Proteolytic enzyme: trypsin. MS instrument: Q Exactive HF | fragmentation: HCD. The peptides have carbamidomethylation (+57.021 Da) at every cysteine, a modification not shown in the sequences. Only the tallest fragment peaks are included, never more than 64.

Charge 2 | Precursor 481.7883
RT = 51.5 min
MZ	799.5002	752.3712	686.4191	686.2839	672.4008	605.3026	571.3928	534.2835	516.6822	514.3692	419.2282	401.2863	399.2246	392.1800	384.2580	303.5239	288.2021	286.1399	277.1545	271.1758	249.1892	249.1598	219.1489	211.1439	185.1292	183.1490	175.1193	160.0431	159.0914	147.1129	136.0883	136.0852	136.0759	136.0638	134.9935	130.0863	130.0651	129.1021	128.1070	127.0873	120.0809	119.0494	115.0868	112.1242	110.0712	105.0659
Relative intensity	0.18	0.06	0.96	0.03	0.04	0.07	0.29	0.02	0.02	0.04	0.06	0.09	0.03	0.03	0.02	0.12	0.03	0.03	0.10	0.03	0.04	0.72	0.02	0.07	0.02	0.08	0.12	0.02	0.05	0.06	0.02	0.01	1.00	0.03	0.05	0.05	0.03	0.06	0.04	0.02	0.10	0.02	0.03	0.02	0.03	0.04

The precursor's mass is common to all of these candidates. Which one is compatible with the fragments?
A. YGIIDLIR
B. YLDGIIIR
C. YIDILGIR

B
Count the b and y ions that match: 4 for A, 9 for B and 7 for C.

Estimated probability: 99%
Fragment matches: 175.1193 y1; 288.2021 y2; 401.2863 y3; 514.3692 y4; 571.3928 y5; 686.4191 y6; 799.5002 y7; 277.1545 b2; 392.1800 b3; 271.1758 y2-NH3; 384.2580 y3-NH3; 249.1598 a2; 286.1399 int. LDG; 399.2246 int. LDGI; 136.0759 imm(Y)